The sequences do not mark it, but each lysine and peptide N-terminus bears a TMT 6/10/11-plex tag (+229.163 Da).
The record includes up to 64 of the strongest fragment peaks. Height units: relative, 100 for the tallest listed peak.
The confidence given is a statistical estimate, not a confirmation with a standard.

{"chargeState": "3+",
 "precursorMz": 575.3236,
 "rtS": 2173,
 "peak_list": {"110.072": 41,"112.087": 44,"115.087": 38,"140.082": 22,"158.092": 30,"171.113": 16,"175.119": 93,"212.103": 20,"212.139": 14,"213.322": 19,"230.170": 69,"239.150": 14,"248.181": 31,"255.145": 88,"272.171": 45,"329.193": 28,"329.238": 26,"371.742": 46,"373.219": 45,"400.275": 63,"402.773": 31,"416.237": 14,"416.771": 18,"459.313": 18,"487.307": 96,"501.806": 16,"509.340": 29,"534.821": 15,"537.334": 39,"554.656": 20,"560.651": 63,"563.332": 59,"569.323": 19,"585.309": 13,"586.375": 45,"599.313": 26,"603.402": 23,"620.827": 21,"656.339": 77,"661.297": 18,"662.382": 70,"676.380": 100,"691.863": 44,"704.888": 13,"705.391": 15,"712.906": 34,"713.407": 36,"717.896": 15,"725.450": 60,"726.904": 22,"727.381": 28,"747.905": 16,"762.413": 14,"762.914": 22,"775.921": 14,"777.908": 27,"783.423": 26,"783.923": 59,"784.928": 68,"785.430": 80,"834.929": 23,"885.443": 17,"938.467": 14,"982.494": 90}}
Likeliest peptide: GSLVRPTQGPETPR (confidence 0.99)
Formula: C71[13C]4H127N22[15N]O23 | Calculated mass: 1722.9580 Da | Precursor error: -5.2 ppm | Cleavages seen: 9 of 13 | From protein: Paxillin (PXN, A0A3Q2ICH4) | Taxon: Equus caballus
Interpreted peaks:
175.119 y1
272.171 y2
373.219 y3
599.313 y5
656.339 y6
885.443 y8
982.494 y9
487.307 b3
586.375 b4
371.742 b5 2+
534.821 b8 2+
563.332 b9 2+
676.380 b11 2+
726.904 b12 2+
158.092 y1-NH3
255.145 y2-NH3
725.450 b5-NH3
717.896 b12-H2O 2+
459.313 a3
569.323 p-H2O 3+
112.087 imm(R-NH3)
230.170 intact tag

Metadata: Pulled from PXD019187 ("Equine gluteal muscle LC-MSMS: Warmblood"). Organism: Equus caballus. The sample: strain: Warmblood; material: gluteus medius muscle; mixed groups: myofibrillar myopathy and control horses in one TMT10 set; extract: RIPA buffer protein extract, tryptic peptides. Peptides were produced with trypsin as the protease. Data were collected on Q Exactive HF.